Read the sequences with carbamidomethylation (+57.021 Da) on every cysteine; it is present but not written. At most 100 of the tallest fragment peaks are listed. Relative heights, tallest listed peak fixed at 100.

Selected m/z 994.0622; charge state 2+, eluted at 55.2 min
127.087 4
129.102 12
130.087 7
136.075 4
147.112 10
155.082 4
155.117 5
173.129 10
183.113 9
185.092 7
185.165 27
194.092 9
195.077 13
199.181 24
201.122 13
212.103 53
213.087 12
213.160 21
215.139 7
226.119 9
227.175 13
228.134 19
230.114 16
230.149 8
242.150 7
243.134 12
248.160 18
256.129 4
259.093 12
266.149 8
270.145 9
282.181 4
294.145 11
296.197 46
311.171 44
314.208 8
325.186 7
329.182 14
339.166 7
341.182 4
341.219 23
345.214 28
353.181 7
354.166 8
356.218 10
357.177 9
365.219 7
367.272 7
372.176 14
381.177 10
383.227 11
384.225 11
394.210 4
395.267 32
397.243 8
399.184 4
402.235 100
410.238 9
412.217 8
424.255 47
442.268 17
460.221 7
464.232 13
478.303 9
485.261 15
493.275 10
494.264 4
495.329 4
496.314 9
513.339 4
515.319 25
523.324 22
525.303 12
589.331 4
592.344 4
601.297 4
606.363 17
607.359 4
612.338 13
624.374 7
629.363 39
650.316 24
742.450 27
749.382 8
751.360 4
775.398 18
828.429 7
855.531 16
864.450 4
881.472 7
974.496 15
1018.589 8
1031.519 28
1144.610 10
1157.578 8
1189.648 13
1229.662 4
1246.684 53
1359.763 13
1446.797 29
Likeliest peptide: LVQTVSLGGNYLLNIGPTK (prob. 99%)
Mods: none
Elemental formula: C90H151N23O27
Calculated mass: 1986.1150 Da
Backbone bonds with an ion: 16 of 18
Taxon: Homo sapiens
Stretches of unproven order: L1-V2, G9-N10
Peak annotations: [(402.235, "y4"), (212.103, "int(QT-H2O)"), (1246.684, "y12"), (424.255, "b4-H2O"), (311.171, "int(VQT-H2O)"), (629.363, "y6"), (1446.797, "y14"), (345.214, "y3"), (742.450, "y7"), (185.165, "a2"), (515.319, "y5"), (199.181, "int(LL-CO)"), (341.219, "b3"), (523.324, "b5-H2O"), (213.160, "b2"), (228.134, "int(VQ)"), (248.160, "y2"), (442.268, "b4"), (230.114, "int(QT)"), (855.531, "y8"), (329.182, "int(VQT)"), (612.338, "y6-NH3"), (227.175, "int(LL)"), (1359.763, "y13"), (1189.648, "y11"), (201.122, "int(TV)"), (129.102, "y1-H2O"), (384.225, "y4-H2O"), (173.129, "int(TV-CO)"), (147.112, "y1"), (183.113, "int(TV-H2O)"), (230.149, "y2-H2O"), (1018.589, "y9"), (130.087, "y1-NH3"), (256.129, "int(GPT)"), (136.075, "Y immonium"), (127.087, "int(GP-CO)"), (155.082, "int(GP)"), (1229.662, "y12-NH3")]

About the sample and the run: The sample was taken from Homo sapiens. Ion dissociation was performed by HCD.